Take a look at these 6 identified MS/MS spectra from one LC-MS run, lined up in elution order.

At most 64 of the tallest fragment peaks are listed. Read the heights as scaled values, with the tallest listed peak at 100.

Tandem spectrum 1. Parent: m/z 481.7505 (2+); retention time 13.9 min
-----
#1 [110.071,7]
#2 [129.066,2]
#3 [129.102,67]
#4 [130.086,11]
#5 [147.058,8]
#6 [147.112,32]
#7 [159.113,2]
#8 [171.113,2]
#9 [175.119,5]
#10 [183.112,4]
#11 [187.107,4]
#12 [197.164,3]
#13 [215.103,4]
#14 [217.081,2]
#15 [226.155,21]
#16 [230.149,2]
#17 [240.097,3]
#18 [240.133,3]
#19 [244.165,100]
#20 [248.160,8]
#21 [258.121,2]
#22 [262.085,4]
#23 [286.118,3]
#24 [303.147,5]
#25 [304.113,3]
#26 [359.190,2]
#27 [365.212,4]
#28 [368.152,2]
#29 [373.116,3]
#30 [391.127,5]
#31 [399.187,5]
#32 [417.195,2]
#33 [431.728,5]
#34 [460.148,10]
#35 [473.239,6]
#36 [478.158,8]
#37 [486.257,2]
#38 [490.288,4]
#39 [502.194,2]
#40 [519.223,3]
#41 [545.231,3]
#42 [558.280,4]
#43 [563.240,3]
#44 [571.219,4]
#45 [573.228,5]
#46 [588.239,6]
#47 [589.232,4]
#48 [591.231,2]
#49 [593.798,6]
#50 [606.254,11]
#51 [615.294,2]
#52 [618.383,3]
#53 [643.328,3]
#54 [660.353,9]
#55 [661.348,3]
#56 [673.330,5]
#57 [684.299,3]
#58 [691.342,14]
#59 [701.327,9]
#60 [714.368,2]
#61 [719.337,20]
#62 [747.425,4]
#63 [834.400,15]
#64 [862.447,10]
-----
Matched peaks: 147.112 is y1 +K | 244.165 is y2 +P | 660.353 is y6 | 834.400 is y7 +C[+71.0371] | 303.147 is b2 +KC[+71.0371] | 519.223 is b4 +SE | 606.254 is b5 +S | 719.337 is b6 +I | 129.102 is y1-H2O | 130.086 is y1-NH3 | 226.155 is y2-H2O | 643.328 is y6-NH3 | 286.118 is b2-NH3 | 502.194 is b4-NH3 | 588.239 is b5-H2O | 589.232 is b5-NH3 | 701.327 is b6-H2O | 691.342 is a6 | 473.239 is precursor-NH3^2+ | 217.081 is SE internal | 262.085 is C[+71.0371]S internal | 304.113 is SES internal | 373.116 is C[+71.0371]SE-H2O internal | 391.127 is C[+71.0371]SE internal | 417.195 is SESI internal | 478.158 is C[+71.0371]SES internal
Interpretation: KC[+71.0371]SESIPK
Match probability: 90%
Lower-ranked matches: none close
Protein match: Poly [ADP-ribose] polymerase 1 (PARP1, P09874)
Species: Homo sapiens

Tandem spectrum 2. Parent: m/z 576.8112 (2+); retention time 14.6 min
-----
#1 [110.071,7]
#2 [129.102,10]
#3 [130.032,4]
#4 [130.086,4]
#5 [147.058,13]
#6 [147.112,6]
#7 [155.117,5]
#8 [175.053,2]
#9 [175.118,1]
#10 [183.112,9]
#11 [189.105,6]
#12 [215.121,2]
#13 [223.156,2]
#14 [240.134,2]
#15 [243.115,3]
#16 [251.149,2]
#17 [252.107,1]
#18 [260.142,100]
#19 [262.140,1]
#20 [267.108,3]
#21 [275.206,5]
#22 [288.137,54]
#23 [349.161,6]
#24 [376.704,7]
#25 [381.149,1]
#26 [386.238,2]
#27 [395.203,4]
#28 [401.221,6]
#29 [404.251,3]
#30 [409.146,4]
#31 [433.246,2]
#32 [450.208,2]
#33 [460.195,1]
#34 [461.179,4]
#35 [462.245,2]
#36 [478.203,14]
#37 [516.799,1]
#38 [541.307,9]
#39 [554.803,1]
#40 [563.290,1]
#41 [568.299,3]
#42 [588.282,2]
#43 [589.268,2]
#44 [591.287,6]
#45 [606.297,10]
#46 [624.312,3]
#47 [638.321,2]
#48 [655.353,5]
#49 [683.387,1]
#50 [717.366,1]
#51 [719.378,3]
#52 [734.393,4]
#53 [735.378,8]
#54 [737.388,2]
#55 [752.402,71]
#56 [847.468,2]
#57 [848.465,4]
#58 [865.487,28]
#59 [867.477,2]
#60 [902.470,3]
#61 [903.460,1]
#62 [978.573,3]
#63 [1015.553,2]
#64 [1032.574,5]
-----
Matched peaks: 147.112 is y1 +K | 275.206 is y2 +K | 404.251 is y3 +E | 541.307 is y4 +H | 655.353 is y5 +N | 752.402 is y6 +P | 376.704 is y6^2+ | 865.487 is y7 +I | 433.246 is y7^2+ | 978.573 is y8 +I | 288.137 is b2 +C[+71.0371]I | 401.221 is b3 +I | 129.102 is y1-H2O | 130.086 is y1-NH3 | 386.238 is y3-H2O | 638.321 is y5-NH3 | 734.393 is y6-H2O | 735.378 is y6-NH3 | 847.468 is y7-H2O | 848.465 is y7-NH3 | 147.058 is a1 | 260.142 is a2 | 568.299 is precursor-NH3^2+ | 252.107 is NH internal | 267.108 is HE internal | 349.161 is PNH internal | 381.149 is NHE internal | 395.203 is HEK internal | 462.245 is IPNH internal | 478.203 is PNHE internal | 606.297 is PNHEK internal | 110.071 is imm. H
Interpretation: C[+71.0371]IIPNHEKK
Match probability: 90%
Lower-ranked matches: none close
Protein match: Myosin-9 (MYH9, P35579)
Species: Homo sapiens

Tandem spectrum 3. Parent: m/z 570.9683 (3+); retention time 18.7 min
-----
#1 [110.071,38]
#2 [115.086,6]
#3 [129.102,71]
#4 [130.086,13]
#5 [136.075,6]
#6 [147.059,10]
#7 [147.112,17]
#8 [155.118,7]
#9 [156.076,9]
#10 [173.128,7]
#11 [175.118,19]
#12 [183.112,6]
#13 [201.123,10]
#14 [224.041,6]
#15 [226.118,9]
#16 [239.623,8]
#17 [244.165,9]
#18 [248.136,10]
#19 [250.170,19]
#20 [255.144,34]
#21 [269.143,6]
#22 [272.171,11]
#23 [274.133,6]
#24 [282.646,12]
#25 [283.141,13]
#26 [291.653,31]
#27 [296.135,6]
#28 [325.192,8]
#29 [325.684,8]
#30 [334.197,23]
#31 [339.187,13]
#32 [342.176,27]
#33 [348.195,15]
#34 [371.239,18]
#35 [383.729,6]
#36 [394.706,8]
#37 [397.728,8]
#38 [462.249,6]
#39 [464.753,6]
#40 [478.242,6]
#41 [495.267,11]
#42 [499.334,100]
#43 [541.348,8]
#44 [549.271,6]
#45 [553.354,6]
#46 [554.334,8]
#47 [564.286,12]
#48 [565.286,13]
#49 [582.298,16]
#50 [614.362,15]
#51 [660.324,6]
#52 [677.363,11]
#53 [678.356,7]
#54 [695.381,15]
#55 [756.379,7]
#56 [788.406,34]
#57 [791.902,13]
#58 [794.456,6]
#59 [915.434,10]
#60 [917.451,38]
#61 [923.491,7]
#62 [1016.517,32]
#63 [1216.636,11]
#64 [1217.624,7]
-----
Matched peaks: 147.112 is y1 +K | 499.334 is y4 +PVR | 250.170 is y4^2+ | 614.362 is y5 +D | 788.406 is y6 +C[+71.0371] | 394.706 is y6^2+ | 917.451 is y7 +E | 1016.517 is y8 +V | 1216.636 is y10 +SI | 756.379 is y13^2+ +SAH | 791.902 is y14^2+ +A | 495.267 is b5 | 248.136 is b5^2+ | 582.298 is b6 +S | 291.653 is b6^2+ | 695.381 is b7 +I | 348.195 is b7^2+ | 794.456 is b8 +V | 397.728 is b8^2+ | 923.491 is b9 +E | 462.249 is b9^2+ | 549.271 is b10^2+ +C[+71.0371] | 129.102 is y1-H2O | 130.086 is y1-NH3 | 183.112 is b2-NH3 | 478.242 is b5-NH3 | 239.623 is b5-NH3^2+ | 564.286 is b6-H2O | 282.646 is b6-H2O^2+ | 283.141 is b6-NH3^2+ | 678.356 is b7-NH3 | 339.187 is b7-H2O^2+ | 173.128 is SI-CO internal | 201.123 is SI internal | 296.135 is SAH internal | 110.071 is imm. H
Interpretation: KASAHSIVEC[+71.0371]DPVRK
Match probability: 90%
Lower-ranked matches: none close
Protein match: Kinesin-like protein KIF11 (KIF11, P52732)
Species: Homo sapiens

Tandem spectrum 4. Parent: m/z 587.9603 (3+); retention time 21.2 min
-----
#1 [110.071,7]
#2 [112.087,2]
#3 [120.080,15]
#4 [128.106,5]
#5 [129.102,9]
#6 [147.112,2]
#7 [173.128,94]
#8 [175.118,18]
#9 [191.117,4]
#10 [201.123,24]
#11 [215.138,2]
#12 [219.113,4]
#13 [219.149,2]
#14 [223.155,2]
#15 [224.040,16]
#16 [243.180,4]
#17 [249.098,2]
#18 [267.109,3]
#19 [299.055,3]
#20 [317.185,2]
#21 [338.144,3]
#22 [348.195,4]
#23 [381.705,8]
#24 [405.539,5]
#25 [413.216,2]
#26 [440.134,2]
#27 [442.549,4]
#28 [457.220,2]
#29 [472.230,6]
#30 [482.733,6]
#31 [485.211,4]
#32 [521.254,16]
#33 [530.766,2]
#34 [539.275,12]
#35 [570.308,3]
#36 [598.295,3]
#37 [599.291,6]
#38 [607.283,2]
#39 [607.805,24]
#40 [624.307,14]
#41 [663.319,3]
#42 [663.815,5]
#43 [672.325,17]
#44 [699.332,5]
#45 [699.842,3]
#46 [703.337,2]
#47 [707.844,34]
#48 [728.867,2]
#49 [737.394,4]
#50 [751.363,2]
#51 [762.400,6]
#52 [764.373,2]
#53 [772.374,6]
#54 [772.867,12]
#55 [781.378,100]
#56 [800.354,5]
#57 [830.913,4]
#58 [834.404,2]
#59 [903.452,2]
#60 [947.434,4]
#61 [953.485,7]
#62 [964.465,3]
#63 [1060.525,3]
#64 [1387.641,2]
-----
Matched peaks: 175.118 is y1 +R | 317.185 is y4^2+ +C[+71.0371]KR | 762.400 is y5 +E | 381.705 is y5^2+ | 964.465 is y7 +SD | 482.733 is y7^2+ | 539.275 is y8^2+ +I | 607.805 is y9^2+ +H | 672.325 is y10^2+ +E | 707.844 is y11^2+ +A | 472.230 is y11^3+ | 781.378 is y12^2+ +F | 521.254 is y12^3+ | 830.913 is y13^2+ +V | 201.123 is b2 +TV | 947.434 is y7-NH3 | 1060.525 is y8-NH3 | 530.766 is y8-NH3^2+ | 599.291 is y9-NH3^2+ | 663.319 is y10-H2O^2+ | 663.815 is y10-NH3^2+ | 699.332 is y11-NH3^2+ | 772.374 is y12-H2O^2+ | 772.867 is y12-NH3^2+ | 173.128 is a2 | 191.117 is FA-CO internal | 219.113 is FA internal | 249.098 is EH-H2O internal | 267.109 is EH internal | 338.144 is AEH internal | 485.211 is FAEH internal | 110.071 is imm. H | 112.087 is imm. R-NH3 | 120.080 is imm. F
Interpretation: TVFAEHISDEC[+71.0371]KRR
Match probability: 90%
Lower-ranked matches: none close
Protein match: Large ribosomal subunit protein uL3 (RPL3, P39023)
Species: Homo sapiens

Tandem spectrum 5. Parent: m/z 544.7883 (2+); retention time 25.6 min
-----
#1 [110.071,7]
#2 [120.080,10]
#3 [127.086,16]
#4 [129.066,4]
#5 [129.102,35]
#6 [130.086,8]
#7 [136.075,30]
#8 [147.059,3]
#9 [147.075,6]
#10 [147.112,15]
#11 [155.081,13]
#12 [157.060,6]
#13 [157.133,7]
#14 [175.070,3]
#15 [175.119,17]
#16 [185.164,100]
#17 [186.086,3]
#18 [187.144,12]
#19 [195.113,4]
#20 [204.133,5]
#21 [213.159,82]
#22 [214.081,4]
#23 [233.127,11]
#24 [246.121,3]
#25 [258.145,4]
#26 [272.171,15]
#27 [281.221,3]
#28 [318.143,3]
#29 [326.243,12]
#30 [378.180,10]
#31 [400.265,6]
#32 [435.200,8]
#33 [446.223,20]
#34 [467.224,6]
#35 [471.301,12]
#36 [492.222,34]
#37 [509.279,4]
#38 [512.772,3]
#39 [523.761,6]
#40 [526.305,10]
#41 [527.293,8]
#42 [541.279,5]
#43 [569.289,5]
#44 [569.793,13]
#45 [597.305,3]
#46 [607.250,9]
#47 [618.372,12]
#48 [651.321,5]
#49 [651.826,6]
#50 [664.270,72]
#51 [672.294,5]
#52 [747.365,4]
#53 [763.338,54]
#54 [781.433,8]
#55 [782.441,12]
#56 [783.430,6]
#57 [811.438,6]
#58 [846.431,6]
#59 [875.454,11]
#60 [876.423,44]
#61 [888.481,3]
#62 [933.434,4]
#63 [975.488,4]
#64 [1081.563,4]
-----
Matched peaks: 147.112 is y1 +K | 204.133 is y2 +G | 378.180 is y3 +C[+71.0371] | 435.200 is y4 +G | 492.222 is y5 +G | 607.250 is y6 +D | 664.270 is y7 +G | 763.338 is y8 +V | 876.423 is y9 +I | 975.488 is y10 +V | 213.159 is b2 +IV | 326.243 is b3 +I | 129.102 is y1-H2O | 130.086 is y1-NH3 | 185.164 is a2
Interpretation: IVIVGDGGC[+71.0371]GK
Match probability: 90%
Lower-ranked matches: none close
Protein match: Rho-related GTP-binding protein RhoF (RHOF, Q9HBH0)
Species: Homo sapiens
Probably mixed in: SSGPYGGGGQYFAKPR [z=3] - 175.070 is b2 | 175.119 is y1 | 272.171 is y2 | 400.265 is y3 | 471.301 is y4 | 618.372 is y5 | 781.433 is y6

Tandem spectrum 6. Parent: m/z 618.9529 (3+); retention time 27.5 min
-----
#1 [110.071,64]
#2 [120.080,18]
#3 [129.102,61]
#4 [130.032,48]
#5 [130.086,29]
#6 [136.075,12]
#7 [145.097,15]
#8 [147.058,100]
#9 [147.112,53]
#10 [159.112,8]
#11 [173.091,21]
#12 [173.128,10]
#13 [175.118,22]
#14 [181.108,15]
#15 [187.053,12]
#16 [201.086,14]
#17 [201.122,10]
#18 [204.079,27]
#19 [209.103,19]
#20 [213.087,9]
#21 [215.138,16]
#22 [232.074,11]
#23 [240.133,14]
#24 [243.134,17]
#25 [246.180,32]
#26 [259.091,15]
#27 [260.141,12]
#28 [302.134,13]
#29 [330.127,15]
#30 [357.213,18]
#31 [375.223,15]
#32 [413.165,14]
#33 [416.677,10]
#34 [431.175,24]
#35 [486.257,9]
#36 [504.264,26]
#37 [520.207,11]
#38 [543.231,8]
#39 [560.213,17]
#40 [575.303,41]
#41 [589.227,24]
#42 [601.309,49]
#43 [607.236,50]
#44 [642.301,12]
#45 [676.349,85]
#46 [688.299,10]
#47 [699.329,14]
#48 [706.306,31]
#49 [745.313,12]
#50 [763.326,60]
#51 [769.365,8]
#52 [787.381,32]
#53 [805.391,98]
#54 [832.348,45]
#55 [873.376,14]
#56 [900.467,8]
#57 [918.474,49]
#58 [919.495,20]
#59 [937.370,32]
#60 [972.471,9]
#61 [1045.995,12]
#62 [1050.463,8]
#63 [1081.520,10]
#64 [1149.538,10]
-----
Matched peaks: 147.112 is y1 +K | 246.180 is y2 +V | 375.223 is y3 +E | 504.264 is y4 +E | 575.303 is y5 +A | 676.349 is y6 +T | 805.391 is y7 +E | 918.474 is y8 +L | 1149.538 is y10 +GC[+71.0371] | 520.207 is b4 | 607.236 is b5 +S | 706.306 is b6 +V | 763.326 is b7 +G | 937.370 is b8 +C[+71.0371] | 1050.463 is b9 +L | 129.102 is y1-H2O | 130.086 is y1-NH3 | 357.213 is y3-H2O | 486.257 is y4-H2O | 787.381 is y7-H2O | 900.467 is y8-H2O | 589.227 is b5-H2O | 688.299 is b6-H2O | 699.329 is b7-CH4SO | 745.313 is b7-H2O | 873.376 is b8-CH4SO | 145.097 is TA-CO internal | 173.091 is TA internal | 201.086 is AE internal | 204.079 is GC[+71.0371]-CO internal | 215.138 is LE-CO internal | 232.074 is GC[+71.0371] internal | 243.134 is LE internal | 259.091 is EE internal | 302.134 is DSV internal | 330.127 is AEE internal | 431.175 is EDSV internal
Interpretation: KM[+15.9949]EDSVGC[+71.0371]LETAEEVK
Match probability: 90%
Lower-ranked matches: none close
Protein match: Myosin-9 (MYH9, P35579)
Species: Homo sapiens

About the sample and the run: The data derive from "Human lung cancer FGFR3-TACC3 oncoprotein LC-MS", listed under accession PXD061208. Origin (species): Homo sapiens. RIPA lysis, anti-FLAG M2 bead immunoprecipitation, FASP trypsin digestion; nanoLC (C18, 60 min gradient) on Orbitrap Exploris 480 with FAIMS (-40/-60 V), DDA HCD, label-free. Experimental condition: strain: A549; material: cell lysate immunoprecipitate; genotype: FGFR3 overexpression; extract: anti-FLAG immunoprecipitation. Enzyme: trypsin. Instrument: Orbitrap Exploris 480 (fragmentation by HCD).